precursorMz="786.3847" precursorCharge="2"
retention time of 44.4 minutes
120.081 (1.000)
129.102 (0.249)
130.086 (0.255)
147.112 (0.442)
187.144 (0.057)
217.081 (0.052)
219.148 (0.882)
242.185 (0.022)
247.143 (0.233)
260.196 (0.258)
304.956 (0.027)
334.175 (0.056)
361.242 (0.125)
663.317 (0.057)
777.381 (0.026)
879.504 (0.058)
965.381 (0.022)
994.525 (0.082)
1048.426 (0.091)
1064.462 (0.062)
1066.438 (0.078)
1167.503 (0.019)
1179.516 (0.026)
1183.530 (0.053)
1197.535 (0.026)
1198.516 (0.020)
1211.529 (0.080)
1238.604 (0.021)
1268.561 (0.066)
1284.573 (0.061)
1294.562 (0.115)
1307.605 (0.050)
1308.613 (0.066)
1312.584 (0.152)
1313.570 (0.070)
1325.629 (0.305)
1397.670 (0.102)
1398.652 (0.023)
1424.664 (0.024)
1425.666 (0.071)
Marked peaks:
| m/z | ion |
|---|---|
| 120.081 | immonium F |
| 129.102 | y1-H2O |
| 130.086 | y1-NH3 |
| 147.112 | y1 |
| 217.081 | SE internal |
| 219.148 | a2 |
| 242.185 | y2-H2O |
| 247.143 | b2 |
| 260.196 | y2 |
| 334.175 | b3 |
| 361.242 | y3 |
| 663.317 | y11 2+ |
| 777.381 | prec-H2O 2+ |
| 879.504 | y7 |
| 994.525 | y8 |
| 1064.462 | b9 |
| 1183.530 | a10 |
| 1211.529 | b10 |
| 1238.604 | y10 |
| 1284.573 | a11 |
| 1294.562 | b11-H2O |
| 1308.613 | y11-NH3 |
| 1312.584 | b11 |
| 1325.629 | y11 |
| 1397.670 | a12 |
| 1425.666 | b12 |
Call: FVSEDDRNTFTLK
Certainty: 0.99
Molecular formula: C69H106N18O24; Calculated mass: 1570.7627 Da; Mass error: -5.0 ppm; Share of listed intensity explained: 89%; Backbone bonds with an ion: 8 of 12; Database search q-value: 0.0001; Order not fixed by the main ion series: F1-V2, E4-D5, R7-T9

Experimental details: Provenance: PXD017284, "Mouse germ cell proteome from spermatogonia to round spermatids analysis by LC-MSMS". Organism: Mus musculus. Sample conditions: material: male germ cells; fraction: fraction 2. Proteolysis: trypsin. Fragmentation by HCD; spectra measured on Q Exactive HF.